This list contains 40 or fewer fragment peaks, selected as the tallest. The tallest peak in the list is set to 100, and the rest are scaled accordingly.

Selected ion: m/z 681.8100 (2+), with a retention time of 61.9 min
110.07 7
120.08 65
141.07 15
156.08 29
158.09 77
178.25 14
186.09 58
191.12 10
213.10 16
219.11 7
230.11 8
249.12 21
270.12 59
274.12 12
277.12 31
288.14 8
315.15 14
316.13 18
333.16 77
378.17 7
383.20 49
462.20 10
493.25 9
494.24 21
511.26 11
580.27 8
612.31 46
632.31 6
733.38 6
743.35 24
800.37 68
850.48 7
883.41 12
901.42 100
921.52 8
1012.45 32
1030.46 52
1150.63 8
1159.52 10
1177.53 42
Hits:
  NAFETGMTQLGGH: very strong
Theoretical neutral mass: 1361.6034 Da | Cleavages seen: 11 of 12 | Measured neutral mass: 1361.605 Da | Order not shown by the fragments: N1-A2
Assigned peaks: imm(H) = 110.07 | imm(F) = 120.08 | y1 = 156.08 | a2 = 158.09 | b2 = 186.09 | int. AF-CO = 191.12 | y2 = 213.10 | int. AF = 219.11 | int. TQ = 230.11 | int. FE-CO = 249.12 | y3 = 270.12 | int. FE = 277.12 | b3-H2O = 315.15 | b3-NH3 = 316.13 | b3 = 333.16 | int. FET = 378.17 | y4 = 383.20 | b4 = 462.20 | y5-NH3 = 494.24 | y5 = 511.26 | y11-H2O(2+) = 580.27 | y6 = 612.31 | y7 = 743.35 | y8 = 800.37 | y9-H2O = 883.41 | y9 = 901.42 | y10-H2O = 1012.45 | y10 = 1030.46 | y11-H2O = 1159.52 | y11 = 1177.53

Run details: The sample was prepared from Moorella thermoacetica ATCC 39073. The sample: strain: ATCC 39073. Proteins were digested with trypsin. These are HCD spectra acquired on Orbitrap Fusion Lumos.